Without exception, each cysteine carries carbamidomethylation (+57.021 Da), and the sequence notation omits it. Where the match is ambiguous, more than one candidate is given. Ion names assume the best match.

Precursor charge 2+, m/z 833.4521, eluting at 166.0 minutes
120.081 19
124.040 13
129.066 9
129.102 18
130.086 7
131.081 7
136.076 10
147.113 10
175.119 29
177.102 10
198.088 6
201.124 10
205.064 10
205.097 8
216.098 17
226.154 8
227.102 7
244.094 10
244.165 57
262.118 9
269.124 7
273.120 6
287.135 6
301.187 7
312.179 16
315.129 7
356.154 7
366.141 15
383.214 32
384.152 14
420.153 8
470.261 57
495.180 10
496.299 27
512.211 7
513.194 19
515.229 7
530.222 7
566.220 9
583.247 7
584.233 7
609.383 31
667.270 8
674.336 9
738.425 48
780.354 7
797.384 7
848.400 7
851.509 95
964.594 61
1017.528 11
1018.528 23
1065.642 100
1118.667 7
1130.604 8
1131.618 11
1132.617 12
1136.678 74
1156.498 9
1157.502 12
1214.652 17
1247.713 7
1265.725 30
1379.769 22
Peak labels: y1 (175.119), y2 (312.179), y3 (383.214), y4 (496.299), y5 (609.383), y6 (738.425), y7 (851.509), y8 (964.594), y9 (1065.642), y10 (1136.678), y11 (1265.725), y12 (1379.769), b2 (129.066), b4 (287.135), b6 (530.222), y10-H2O (1118.667), y11-H2O (1247.713), b4-H2O (269.124), b5-NH3 (384.152), b6-H2O (512.211), b6-NH3 (513.194), b7-H2O (583.247), b7-NH3 (584.233), b9-H2O (797.384), int(TN-H2O) (198.088), int(TN) (216.098), int(NE) (244.094), int(GTN) (273.120), int(NEA) (315.129)
Best hit: GAGTNEATIIEILAHR
Match probability: 0.99
Modifications: none; Chemical formula: C71H120N22O24; Theoretical neutral mass: 1664.8846 Da; Precursor mass error: +3.0 ppm; Cleavages seen: 13 of 15; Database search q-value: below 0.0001; From protein: Annexin A4 isoform X1 (anxa4, A0AC58GJ28); Residues: 31-46; Neutral mass: 1664.890 Da
Likely interfering peptide: GM[Oxidation]NTLIGYDLVPEPK, 2+, precursor 831.92. Ions: y1 (147.113), b2 (205.064), y2 (244.165), b4 (420.153), y4 (470.261), y9 (1017.528), y10 (1130.604)

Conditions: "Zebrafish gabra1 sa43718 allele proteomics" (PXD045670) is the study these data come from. Material from Danio rerio was analysed. Sample details: material: whole brain homogenate. Proteins were digested with trypsin. The mass spectrometer was Q Exactive.